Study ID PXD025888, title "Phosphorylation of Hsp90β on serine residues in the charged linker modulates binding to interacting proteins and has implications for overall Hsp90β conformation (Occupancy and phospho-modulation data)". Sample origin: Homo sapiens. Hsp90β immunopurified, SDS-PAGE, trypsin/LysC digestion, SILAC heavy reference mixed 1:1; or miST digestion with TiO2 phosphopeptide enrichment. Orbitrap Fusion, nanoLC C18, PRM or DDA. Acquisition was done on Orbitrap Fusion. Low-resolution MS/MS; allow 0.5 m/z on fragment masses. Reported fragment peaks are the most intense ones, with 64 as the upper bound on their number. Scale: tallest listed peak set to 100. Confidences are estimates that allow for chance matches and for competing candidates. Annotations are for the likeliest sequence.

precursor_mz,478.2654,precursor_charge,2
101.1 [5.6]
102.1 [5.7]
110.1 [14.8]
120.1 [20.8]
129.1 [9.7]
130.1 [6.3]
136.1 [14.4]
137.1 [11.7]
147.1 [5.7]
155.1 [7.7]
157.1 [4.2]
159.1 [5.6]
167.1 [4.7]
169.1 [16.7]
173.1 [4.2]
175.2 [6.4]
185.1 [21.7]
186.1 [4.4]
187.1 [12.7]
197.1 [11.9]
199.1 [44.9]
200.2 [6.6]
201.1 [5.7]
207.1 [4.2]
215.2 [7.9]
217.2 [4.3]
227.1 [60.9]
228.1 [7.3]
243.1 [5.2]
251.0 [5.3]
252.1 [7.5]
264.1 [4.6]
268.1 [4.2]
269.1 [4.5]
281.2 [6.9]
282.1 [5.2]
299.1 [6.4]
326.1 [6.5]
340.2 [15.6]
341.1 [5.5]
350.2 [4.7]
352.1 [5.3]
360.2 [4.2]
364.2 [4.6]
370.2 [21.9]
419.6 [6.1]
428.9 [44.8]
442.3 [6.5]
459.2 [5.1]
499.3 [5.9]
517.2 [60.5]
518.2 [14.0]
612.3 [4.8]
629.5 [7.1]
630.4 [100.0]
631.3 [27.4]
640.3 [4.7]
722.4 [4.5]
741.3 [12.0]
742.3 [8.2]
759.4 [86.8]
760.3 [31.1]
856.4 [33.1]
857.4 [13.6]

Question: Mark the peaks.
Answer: y1 at 185.1, y2 at 299.1, y3 at 370.2, y4 at 517.2, y5 at 630.4, y6 at 759.4, y7 at 856.4, y7(2+) at 428.9, b2 at 197.1, b3 at 326.1, y1-H2O at 167.1, y2-H2O at 281.2, y3-H2O at 352.1, y4-H2O at 499.3, y6-H2O at 741.3, a2 at 169.1, immonium F at 120.1, y4+i at 518.2, y5+i at 631.3, y6+i at 760.3, y7+i at 857.4

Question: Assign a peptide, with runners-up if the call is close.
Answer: {"VPELFANR[Label:13C(6)15N(4)]": 0.99}